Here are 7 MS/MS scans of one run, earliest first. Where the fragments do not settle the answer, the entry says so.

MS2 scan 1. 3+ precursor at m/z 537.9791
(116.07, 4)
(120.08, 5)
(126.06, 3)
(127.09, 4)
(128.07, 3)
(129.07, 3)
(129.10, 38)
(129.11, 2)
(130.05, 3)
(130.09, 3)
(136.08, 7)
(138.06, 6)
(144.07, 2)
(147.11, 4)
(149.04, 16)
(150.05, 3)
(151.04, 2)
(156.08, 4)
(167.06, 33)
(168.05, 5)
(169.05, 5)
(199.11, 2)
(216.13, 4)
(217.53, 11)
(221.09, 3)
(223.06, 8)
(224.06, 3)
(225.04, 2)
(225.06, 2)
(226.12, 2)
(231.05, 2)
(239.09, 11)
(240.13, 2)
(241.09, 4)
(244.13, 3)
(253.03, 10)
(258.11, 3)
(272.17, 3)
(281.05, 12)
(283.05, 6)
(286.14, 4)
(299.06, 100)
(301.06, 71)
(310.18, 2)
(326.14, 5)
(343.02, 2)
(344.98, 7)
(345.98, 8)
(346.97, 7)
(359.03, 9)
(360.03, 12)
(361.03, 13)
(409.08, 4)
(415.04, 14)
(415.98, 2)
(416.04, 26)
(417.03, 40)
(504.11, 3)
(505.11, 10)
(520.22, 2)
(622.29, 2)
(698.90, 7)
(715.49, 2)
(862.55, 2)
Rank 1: SKYENKFAKLQKK - 90%
Annotation:
(116.07, 4) unknown
(120.08, 5) imm. F
(126.06, 3) unknown
(127.09, 4) unknown
(128.07, 3) unknown
(129.07, 3) unknown
(129.10, 38) y1-H2O
(129.11, 2) unknown
(130.05, 3) unknown
(130.09, 3) y1-NH3
(136.08, 7) imm. Y
(138.06, 6) unknown
(144.07, 2) unknown
(147.11, 4) y1
(149.04, 16) unknown
(150.05, 3) unknown
(151.04, 2) unknown
(156.08, 4) unknown
(167.06, 33) unknown
(168.05, 5) unknown
(169.05, 5) unknown
(199.11, 2) b2-NH3
(216.13, 4) b2
(217.53, 11) unknown
(221.09, 3) unknown
(223.06, 8) unknown
(224.06, 3) unknown
(225.04, 2) unknown
(225.06, 2) unknown
(226.12, 2) unknown
(231.05, 2) unknown
(239.09, 11) unknown
(240.13, 2) unknown
(241.09, 4) unknown
(244.13, 3) unknown
(253.03, 10) unknown
(258.11, 3) unknown
(272.17, 3) unknown
(281.05, 12) unknown
(283.05, 6) unknown
(286.14, 4) unknown
(299.06, 100) unknown
(301.06, 71) unknown
(310.18, 2) unknown
(326.14, 5) unknown
(343.02, 2) unknown
(344.98, 7) unknown
(345.98, 8) unknown
(346.97, 7) unknown
(359.03, 9) unknown
(360.03, 12) unknown
(361.03, 13) unknown
(409.08, 4) unknown
(415.04, 14) unknown
(415.98, 2) unknown
(416.04, 26) unknown
(417.03, 40) unknown
(504.11, 3) unknown
(505.11, 10) unknown
(520.22, 2) unknown
(622.29, 2) b5
(698.90, 7) y11++
(715.49, 2) y6
(862.55, 2) y7

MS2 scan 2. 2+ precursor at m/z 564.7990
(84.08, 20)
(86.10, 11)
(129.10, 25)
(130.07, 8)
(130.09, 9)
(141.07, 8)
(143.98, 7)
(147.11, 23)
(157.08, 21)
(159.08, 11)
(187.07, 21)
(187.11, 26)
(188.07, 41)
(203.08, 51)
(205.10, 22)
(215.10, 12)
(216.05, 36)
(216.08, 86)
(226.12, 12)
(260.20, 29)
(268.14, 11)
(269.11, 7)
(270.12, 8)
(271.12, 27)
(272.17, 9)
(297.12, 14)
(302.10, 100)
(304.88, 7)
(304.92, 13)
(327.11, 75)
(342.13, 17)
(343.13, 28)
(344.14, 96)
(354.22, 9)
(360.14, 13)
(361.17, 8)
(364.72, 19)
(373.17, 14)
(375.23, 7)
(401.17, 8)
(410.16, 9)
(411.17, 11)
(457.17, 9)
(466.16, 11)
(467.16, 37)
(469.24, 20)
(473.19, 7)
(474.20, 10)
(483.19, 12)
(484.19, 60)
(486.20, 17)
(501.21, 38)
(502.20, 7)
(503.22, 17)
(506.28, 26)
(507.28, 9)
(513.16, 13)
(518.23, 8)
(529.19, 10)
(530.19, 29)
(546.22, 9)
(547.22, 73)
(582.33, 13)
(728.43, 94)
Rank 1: ADDVPQKDLK - 90%
Annotation:
(84.08, 20) imm. K-NH3
(86.10, 11) imm. L/I
(129.10, 25) y1-H2O
(130.07, 8) unknown
(130.09, 9) y1-NH3
(141.07, 8) unknown
(143.98, 7) unknown
(147.11, 23) y1
(157.08, 21) unknown
(159.08, 11) a2
(187.07, 21) b2
(187.11, 26) unknown
(188.07, 41) unknown
(203.08, 51) unknown
(205.10, 22) unknown
(215.10, 12) unknown
(216.05, 36) unknown
(216.08, 86) unknown
(226.12, 12) unknown
(260.20, 29) y2
(268.14, 11) unknown
(269.11, 7) unknown
(270.12, 8) unknown
(271.12, 27) unknown
(272.17, 9) unknown
(297.12, 14) unknown
(302.10, 100) b3
(304.88, 7) unknown
(304.92, 13) unknown
(327.11, 75) unknown
(342.13, 17) unknown
(343.13, 28) unknown
(344.14, 96) unknown
(354.22, 9) internal-PQK
(360.14, 13) unknown
(361.17, 8) unknown
(364.72, 19) y6++
(373.17, 14) a4
(375.23, 7) y3
(401.17, 8) b4
(410.16, 9) unknown
(411.17, 11) unknown
(457.17, 9) unknown
(466.16, 11) unknown
(467.16, 37) unknown
(469.24, 20) internal-PQKD
(473.19, 7) unknown
(474.20, 10) unknown
(483.19, 12) unknown
(484.19, 60) unknown
(486.20, 17) unknown
(501.21, 38) unknown
(502.20, 7) unknown
(503.22, 17) unknown
(506.28, 26) unknown
(507.28, 9) unknown
(513.16, 13) unknown
(518.23, 8) unknown
(529.19, 10) unknown
(530.19, 29) unknown
(546.22, 9) unknown
(547.22, 73) unknown
(582.33, 13) internal-PQKDL
(728.43, 94) y6

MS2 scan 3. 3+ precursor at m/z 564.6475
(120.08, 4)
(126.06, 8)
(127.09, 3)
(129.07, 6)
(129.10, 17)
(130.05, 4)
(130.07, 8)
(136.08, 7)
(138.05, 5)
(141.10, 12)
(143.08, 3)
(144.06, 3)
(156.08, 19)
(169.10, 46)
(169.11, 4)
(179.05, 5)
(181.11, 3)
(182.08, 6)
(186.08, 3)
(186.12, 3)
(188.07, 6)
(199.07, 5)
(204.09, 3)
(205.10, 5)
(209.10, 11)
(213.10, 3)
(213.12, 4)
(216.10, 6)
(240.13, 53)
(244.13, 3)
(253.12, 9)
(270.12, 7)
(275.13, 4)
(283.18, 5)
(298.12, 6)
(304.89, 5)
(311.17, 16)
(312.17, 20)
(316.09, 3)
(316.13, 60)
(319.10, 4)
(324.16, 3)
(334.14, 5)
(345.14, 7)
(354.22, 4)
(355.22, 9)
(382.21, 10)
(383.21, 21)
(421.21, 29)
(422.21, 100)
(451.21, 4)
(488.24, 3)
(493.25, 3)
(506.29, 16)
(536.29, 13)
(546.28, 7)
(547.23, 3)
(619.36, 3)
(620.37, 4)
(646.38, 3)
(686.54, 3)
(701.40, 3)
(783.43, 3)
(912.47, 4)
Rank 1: no confident match

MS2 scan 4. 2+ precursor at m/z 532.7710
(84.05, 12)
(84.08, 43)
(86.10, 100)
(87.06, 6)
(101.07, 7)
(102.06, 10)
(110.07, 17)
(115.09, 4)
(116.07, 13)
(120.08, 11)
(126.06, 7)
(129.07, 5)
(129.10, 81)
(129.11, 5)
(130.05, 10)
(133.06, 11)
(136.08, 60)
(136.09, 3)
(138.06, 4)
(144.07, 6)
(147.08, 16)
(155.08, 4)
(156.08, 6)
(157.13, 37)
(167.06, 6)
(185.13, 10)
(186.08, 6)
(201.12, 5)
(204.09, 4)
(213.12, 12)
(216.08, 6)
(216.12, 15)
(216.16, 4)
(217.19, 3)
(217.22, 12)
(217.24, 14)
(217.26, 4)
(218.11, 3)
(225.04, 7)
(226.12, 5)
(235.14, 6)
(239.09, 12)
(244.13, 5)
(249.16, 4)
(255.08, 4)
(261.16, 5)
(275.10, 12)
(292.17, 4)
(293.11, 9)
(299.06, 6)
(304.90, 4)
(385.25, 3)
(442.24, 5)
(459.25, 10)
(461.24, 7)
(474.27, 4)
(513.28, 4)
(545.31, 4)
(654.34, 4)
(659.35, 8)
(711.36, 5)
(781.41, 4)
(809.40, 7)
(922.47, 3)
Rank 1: [+42.0106]-SYINAKQAQ - 80%
Annotation:
(84.05, 12) imm. Q-NH3
(84.08, 43) imm. K-NH3
(86.10, 100) imm. L/I
(87.06, 6) imm. N
(101.07, 7) imm. Q
(102.06, 10) a1
(110.07, 17) unknown
(115.09, 4) unknown
(116.07, 13) unknown
(120.08, 11) unknown
(126.06, 7) unknown
(129.07, 5) y1-H2O
(129.10, 81) unknown
(129.11, 5) unknown
(130.05, 10) b1
(133.06, 11) unknown
(136.08, 60) imm. Y
(136.09, 3) unknown
(138.06, 4) unknown
(144.07, 6) unknown
(147.08, 16) y1
(155.08, 4) unknown
(156.08, 6) unknown
(157.13, 37) unknown
(167.06, 6) unknown
(185.13, 10) unknown
(186.08, 6) unknown
(201.12, 5) unknown
(204.09, 4) unknown
(213.12, 12) unknown
(216.08, 6) unknown
(216.12, 15) unknown
(216.16, 4) unknown
(217.19, 3) unknown
(217.22, 12) unknown
(217.24, 14) unknown
(217.26, 4) unknown
(218.11, 3) y2
(225.04, 7) unknown
(226.12, 5) unknown
(235.14, 6) unknown
(239.09, 12) unknown
(244.13, 5) unknown
(249.16, 4) unknown
(255.08, 4) unknown
(261.16, 5) unknown
(275.10, 12) b2-H2O
(292.17, 4) unknown
(293.11, 9) b2
(299.06, 6) unknown
(304.90, 4) unknown
(385.25, 3) unknown
(442.24, 5) internal-NAKQ
(459.25, 10) unknown
(461.24, 7) unknown
(474.27, 4) y4
(513.28, 4) unknown
(545.31, 4) y5
(654.34, 4) unknown
(659.35, 8) y6
(711.36, 5) unknown
(781.41, 4) unknown
(809.40, 7) unknown
(922.47, 3) unknown

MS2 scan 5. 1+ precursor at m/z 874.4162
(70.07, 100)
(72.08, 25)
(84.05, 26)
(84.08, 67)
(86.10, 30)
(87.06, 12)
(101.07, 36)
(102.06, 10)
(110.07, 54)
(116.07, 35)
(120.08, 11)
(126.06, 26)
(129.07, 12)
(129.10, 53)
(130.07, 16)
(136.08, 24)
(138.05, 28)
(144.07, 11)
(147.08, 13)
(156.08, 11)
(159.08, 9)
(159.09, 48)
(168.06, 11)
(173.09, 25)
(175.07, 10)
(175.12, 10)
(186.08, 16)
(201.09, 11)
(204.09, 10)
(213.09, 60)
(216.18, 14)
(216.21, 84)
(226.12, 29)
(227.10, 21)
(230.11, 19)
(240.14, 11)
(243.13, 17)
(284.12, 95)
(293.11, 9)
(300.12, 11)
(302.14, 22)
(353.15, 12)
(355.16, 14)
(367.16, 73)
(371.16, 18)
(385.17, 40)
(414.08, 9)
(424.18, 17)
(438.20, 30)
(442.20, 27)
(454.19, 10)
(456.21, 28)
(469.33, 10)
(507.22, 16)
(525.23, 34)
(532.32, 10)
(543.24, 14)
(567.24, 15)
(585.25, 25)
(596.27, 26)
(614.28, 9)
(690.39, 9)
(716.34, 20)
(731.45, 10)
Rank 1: ASPDATAEI - 90%
Annotation:
(70.07, 100) imm. P
(72.08, 25) unknown
(84.05, 26) imm. E-H2O
(84.08, 67) unknown
(86.10, 30) imm. L/I
(87.06, 12) unknown
(101.07, 36) unknown
(102.06, 10) imm. E
(110.07, 54) unknown
(116.07, 35) unknown
(120.08, 11) unknown
(126.06, 26) unknown
(129.07, 12) unknown
(129.10, 53) unknown
(130.07, 16) unknown
(136.08, 24) unknown
(138.05, 28) unknown
(144.07, 11) unknown
(147.08, 13) unknown
(156.08, 11) unknown
(159.08, 9) b2
(159.09, 48) unknown
(168.06, 11) unknown
(173.09, 25) unknown
(175.07, 10) unknown
(175.12, 10) unknown
(186.08, 16) unknown
(201.09, 11) unknown
(204.09, 10) unknown
(213.09, 60) unknown
(216.18, 14) unknown
(216.21, 84) unknown
(226.12, 29) unknown
(227.10, 21) unknown
(230.11, 19) unknown
(240.14, 11) unknown
(243.13, 17) y2-H2O
(284.12, 95) unknown
(293.11, 9) unknown
(300.12, 11) unknown
(302.14, 22) unknown
(353.15, 12) b4-H2O
(355.16, 14) unknown
(367.16, 73) unknown
(371.16, 18) b4
(385.17, 40) unknown
(414.08, 9) unknown
(424.18, 17) b5-H2O
(438.20, 30) unknown
(442.20, 27) b5
(454.19, 10) unknown
(456.21, 28) unknown
(469.33, 10) unknown
(507.22, 16) unknown
(525.23, 34) b6-H2O
(532.32, 10) unknown
(543.24, 14) b6
(567.24, 15) unknown
(585.25, 25) unknown
(596.27, 26) b7-H2O
(614.28, 9) b7
(690.39, 9) unknown
(716.34, 20) y7
(731.45, 10) unknown

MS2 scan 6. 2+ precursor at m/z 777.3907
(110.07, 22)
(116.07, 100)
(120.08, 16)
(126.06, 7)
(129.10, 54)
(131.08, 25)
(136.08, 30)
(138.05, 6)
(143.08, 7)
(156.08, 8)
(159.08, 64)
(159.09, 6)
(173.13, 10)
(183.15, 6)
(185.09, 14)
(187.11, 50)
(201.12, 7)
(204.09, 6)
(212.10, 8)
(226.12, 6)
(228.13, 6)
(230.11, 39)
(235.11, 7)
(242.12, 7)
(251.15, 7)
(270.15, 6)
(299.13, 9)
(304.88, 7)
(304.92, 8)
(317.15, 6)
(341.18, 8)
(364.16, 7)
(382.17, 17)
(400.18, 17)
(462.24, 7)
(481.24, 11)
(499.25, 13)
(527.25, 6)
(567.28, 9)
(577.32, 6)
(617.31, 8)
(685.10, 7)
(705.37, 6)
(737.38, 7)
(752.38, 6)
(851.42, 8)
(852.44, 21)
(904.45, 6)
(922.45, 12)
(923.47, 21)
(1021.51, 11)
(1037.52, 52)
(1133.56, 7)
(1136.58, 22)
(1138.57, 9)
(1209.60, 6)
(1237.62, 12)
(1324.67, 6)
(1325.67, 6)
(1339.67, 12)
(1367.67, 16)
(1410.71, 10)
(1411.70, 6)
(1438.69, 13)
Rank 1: SAASTVNAFQRYAAP - 99%
Annotation:
(110.07, 22) unknown
(116.07, 100) y1
(120.08, 16) imm. F
(126.06, 7) unknown
(129.10, 54) unknown
(131.08, 25) a2
(136.08, 30) imm. Y
(138.05, 6) unknown
(143.08, 7) internal-AA
(156.08, 8) unknown
(159.08, 64) b2
(159.09, 6) unknown
(173.13, 10) internal-TV-CO
(183.15, 6) unknown
(185.09, 14) unknown
(187.11, 50) y2
(201.12, 7) internal-TV
(204.09, 6) unknown
(212.10, 8) b3-H2O
(226.12, 6) unknown
(228.13, 6) unknown
(230.11, 39) b3
(235.11, 7) internal-YA
(242.12, 7) unknown
(251.15, 7) unknown
(270.15, 6) unknown
(299.13, 9) b4-H2O
(304.88, 7) unknown
(304.92, 8) unknown
(317.15, 6) b4
(341.18, 8) unknown
(364.16, 7) unknown
(382.17, 17) unknown
(400.18, 17) b5-H2O
(462.24, 7) y8++
(481.24, 11) unknown
(499.25, 13) b6-H2O
(527.25, 6) unknown
(567.28, 9) b11++
(577.32, 6) unknown
(617.31, 8) unknown
(685.10, 7) unknown
(705.37, 6) y6
(737.38, 7) unknown
(752.38, 6) unknown
(851.42, 8) unknown
(852.44, 21) y7
(904.45, 6) unknown
(922.45, 12) unknown
(923.47, 21) y8
(1021.51, 11) unknown
(1037.52, 52) y9
(1133.56, 7) b11
(1136.58, 22) y10
(1138.57, 9) unknown
(1209.60, 6) unknown
(1237.62, 12) y11
(1324.67, 6) y12
(1325.67, 6) y12 13C
(1339.67, 12) a13
(1367.67, 16) b13
(1410.71, 10) a14
(1411.70, 6) unknown
(1438.69, 13) b14

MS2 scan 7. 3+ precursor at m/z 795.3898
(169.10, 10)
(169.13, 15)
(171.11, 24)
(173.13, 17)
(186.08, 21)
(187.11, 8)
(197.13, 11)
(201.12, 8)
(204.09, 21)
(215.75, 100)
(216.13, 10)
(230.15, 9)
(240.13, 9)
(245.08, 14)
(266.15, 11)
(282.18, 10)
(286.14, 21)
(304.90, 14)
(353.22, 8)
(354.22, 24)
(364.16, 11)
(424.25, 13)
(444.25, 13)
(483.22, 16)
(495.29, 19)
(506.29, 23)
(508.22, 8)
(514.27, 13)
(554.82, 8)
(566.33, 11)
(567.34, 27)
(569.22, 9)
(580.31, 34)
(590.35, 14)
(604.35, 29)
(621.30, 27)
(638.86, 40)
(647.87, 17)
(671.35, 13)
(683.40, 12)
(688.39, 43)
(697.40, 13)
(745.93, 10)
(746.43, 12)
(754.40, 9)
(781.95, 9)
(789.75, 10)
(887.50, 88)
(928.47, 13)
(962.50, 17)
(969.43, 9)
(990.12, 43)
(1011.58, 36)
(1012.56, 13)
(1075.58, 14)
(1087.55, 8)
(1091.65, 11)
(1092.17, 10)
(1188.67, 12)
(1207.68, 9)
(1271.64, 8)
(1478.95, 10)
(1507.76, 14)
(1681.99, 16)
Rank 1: VADENGYQPTGDHIPPIPEHVV - 90%
Annotation:
(169.10, 10) unknown
(169.13, 15) unknown
(171.11, 24) b2
(173.13, 17) unknown
(186.08, 21) unknown
(187.11, 8) unknown
(197.13, 11) unknown
(201.12, 8) unknown
(204.09, 21) unknown
(215.75, 100) unknown
(216.13, 10) unknown
(230.15, 9) unknown
(240.13, 9) unknown
(245.08, 14) unknown
(266.15, 11) unknown
(282.18, 10) unknown
(286.14, 21) b3
(304.90, 14) unknown
(353.22, 8) unknown
(354.22, 24) y3
(364.16, 11) internal-PEH
(424.25, 13) unknown
(444.25, 13) y8++
(483.22, 16) unknown
(495.29, 19) unknown
(506.29, 23) unknown
(508.22, 8) internal-PTGDH
(514.27, 13) unknown
(554.82, 8) unknown
(566.33, 11) unknown
(567.34, 27) unknown
(569.22, 9) b6-NH3
(580.31, 34) y5
(590.35, 14) unknown
(604.35, 29) unknown
(621.30, 27) internal-PTGDHI
(638.86, 40) unknown
(647.87, 17) unknown
(671.35, 13) internal-PPIPEH
(683.40, 12) unknown
(688.39, 43) unknown
(697.40, 13) unknown
(745.93, 10) unknown
(746.43, 12) unknown
(754.40, 9) y14++
(781.95, 9) unknown
(789.75, 10) unknown
(887.50, 88) y8
(928.47, 13) y17++
(962.50, 17) unknown
(969.43, 9) unknown
(990.12, 43) unknown
(1011.58, 36) unknown
(1012.56, 13) unknown
(1075.58, 14) unknown
(1087.55, 8) unknown
(1091.65, 11) unknown
(1092.17, 10) unknown
(1188.67, 12) unknown
(1207.68, 9) unknown
(1271.64, 8) unknown
(1478.95, 10) unknown
(1507.76, 14) unknown
(1681.99, 16) unknown

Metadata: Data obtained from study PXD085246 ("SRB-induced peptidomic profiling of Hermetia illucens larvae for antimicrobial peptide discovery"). Sample species: Hermetia illucens. Recorded for this sample: material: whole larvae; time: fifth-instar larvae, 24 h after challenge; treatment: untreated control; extract: 8 M urea lysate, ultrafiltration filtrate (peptides). No protease was added before measurement. Instrument: Q Exactive HF-X, HCD.